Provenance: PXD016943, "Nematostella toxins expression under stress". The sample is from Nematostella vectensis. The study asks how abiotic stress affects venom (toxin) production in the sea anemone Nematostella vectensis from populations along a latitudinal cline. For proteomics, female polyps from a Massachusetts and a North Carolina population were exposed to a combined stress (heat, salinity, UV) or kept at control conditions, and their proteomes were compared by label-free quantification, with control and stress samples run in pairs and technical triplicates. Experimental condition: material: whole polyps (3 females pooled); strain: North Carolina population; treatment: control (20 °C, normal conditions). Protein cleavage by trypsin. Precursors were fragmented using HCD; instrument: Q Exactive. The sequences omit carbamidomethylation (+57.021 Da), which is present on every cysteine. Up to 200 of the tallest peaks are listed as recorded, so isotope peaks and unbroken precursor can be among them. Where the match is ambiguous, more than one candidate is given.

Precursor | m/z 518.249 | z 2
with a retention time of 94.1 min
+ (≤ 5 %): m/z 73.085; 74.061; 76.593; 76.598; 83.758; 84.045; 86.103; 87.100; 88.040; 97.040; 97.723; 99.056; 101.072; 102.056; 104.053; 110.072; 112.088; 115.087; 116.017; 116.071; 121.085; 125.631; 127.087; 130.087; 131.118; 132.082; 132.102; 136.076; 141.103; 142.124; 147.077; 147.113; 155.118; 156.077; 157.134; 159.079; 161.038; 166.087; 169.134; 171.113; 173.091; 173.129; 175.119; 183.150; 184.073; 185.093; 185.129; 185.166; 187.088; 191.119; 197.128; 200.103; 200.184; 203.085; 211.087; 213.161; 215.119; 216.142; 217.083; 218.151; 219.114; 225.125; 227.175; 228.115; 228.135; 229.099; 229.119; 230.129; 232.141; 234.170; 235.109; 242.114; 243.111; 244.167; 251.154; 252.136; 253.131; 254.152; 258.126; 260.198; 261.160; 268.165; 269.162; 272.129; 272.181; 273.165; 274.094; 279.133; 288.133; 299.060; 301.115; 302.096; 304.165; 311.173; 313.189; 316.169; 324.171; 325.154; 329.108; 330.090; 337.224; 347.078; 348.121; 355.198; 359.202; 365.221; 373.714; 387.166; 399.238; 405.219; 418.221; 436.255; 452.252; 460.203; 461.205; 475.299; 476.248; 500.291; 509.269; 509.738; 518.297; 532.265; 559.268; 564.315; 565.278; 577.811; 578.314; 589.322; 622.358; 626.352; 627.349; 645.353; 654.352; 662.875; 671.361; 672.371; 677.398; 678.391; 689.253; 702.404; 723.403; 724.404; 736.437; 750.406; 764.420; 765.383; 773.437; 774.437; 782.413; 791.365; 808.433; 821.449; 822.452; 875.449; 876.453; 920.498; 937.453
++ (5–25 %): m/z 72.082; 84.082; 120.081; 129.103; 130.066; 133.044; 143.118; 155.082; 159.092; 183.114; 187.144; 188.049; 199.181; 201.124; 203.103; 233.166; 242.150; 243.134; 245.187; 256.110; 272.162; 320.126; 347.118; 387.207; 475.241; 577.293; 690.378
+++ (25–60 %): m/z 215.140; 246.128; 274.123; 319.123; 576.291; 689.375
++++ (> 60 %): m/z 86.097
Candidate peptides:
#1 CWITGWGR, 50%
#2 CWLTGWGR, 50%
Observed mass: 1034.483 Da
Ion assignments, taking the likeliest candidate: {"74.061": "Imm-T", "86.097": "Imm-L/I", "87.100": "Imm-L/I isotope", "112.088": "Imm-R-17", "133.044": "a1", "159.092": "Imm-W", "175.119": "y1", "187.144": "int IT-28", "197.128": "int IT-18", "215.140": "int IT", "216.142": "int IT isotope", "232.141": "y2", "254.152": "int ITG-18", "272.162": "int ITG", "273.165": "int ITG isotope", "319.123": "a2", "320.126": "a2 isotope", "329.108": "b2-18", "347.118": "b2", "348.121": "b2 isotope", "418.221": "y3", "460.203": "b3", "461.205": "b3 isotope", "475.241": "y4", "476.248": "y4 isotope", "509.738": "p-17^2", "559.268": "y5-17", "576.291": "y5", "577.293": "y5 isotope", "671.361": "y6-18", "689.375": "y6", "690.378": "y6 isotope", "875.449": "y7", "876.453": "y7 isotope"}